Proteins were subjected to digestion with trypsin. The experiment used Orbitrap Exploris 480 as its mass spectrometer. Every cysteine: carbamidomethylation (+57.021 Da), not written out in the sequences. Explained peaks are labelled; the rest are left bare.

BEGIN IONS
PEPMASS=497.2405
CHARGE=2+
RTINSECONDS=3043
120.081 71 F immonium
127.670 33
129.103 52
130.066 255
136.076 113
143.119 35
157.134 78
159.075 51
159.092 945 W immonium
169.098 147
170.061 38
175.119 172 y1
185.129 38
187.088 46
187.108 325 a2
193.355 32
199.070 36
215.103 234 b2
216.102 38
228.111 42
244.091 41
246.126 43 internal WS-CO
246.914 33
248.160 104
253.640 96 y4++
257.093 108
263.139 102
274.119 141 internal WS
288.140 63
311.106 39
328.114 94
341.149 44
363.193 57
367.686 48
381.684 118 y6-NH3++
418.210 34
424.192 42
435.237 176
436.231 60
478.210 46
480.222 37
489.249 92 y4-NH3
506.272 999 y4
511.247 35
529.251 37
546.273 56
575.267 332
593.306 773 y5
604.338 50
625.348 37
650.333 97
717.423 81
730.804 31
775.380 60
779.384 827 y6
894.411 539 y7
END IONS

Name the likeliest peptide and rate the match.
VDWSPSFR
Reliability: 98%